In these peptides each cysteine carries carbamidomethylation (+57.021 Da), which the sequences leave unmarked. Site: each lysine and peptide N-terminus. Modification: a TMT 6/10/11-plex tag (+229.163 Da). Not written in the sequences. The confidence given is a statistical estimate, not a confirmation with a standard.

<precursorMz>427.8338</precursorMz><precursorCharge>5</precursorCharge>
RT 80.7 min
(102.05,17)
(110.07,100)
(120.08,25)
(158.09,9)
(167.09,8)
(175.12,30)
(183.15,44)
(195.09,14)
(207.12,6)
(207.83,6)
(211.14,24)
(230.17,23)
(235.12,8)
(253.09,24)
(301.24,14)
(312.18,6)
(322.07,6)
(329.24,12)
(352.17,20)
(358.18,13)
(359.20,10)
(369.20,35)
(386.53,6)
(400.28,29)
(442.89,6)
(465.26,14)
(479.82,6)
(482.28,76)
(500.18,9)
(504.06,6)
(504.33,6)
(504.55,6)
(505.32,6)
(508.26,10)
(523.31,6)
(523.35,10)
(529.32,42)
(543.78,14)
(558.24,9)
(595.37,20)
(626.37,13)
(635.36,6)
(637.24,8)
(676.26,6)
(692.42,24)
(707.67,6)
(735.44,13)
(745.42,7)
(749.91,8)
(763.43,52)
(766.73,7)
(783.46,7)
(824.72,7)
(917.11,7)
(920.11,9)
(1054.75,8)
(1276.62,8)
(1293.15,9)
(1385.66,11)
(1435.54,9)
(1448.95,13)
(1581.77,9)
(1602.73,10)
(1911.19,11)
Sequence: VAEPHHDAPLM(+15.99)PIIGHR (85%) or VAEPHHDAP(+15.99)LMPIIGHR (10%)
Too few site-determining ions to place the modification firmly.
Modified residues: oxidation on M11
Elemental formula: C92[13C]4H152N27[15N]O25S
Theoretical neutral mass: 2134.1309 Da
Precursor error: +0.8 ppm
Intensity explained: 73%
Bond coverage: 13 of 16
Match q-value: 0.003
Protein match: C1q domain-containing protein (MGAL_10B068460, A0A8B6BRR3)
Position in protein: 26-42
Protein's organism: Mytilus galloprovincialis
Neutral mass: 2134.133 Da
What each peak is under the best match: 102.05 (E immonium); 110.07 (H immonium); 158.09 (y1-NH3); 167.09 (internal GH-CO); 175.12 (y1); 183.15 (internal PL-CO); 195.09 (internal GH); 207.12 (internal PH-CO); 211.14 (internal PL); 230.17 (whole tag); 235.12 (internal PH); 253.09 (internal HD); 301.24 (a1); 312.18 (y2); 329.24 (b1); 352.17 (y3-NH3); 358.18 (internal PLM(+15.99)); 369.20 (y3); 400.28 (b2); 465.26 (y4-NH3); 482.28 (y4); 508.26 (b7^2); 529.32 (b3); 543.78 (b8^2); 558.24 (internal PHHDA); 595.37 (y5); 626.37 (b4); 692.42 (y6); 735.44 (a5); 745.42 (b5-H2O); 763.43 (b5)

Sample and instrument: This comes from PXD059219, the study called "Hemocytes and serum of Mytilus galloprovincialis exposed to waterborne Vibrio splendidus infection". Derived from Mytilus galloprovincialis. Mediterranean mussels were challenged with waterborne Vibrio splendidus for 24 hours and hemolymph proteomes were compared with unchallenged controls. Hemocytes and serum were analysed separately, each as a TMT 10-plex of 5 control and 5 infected pools, fractionated into 8 high-pH fractions. The digestion used trypsin. Data were collected on LTQ Orbitrap Elite.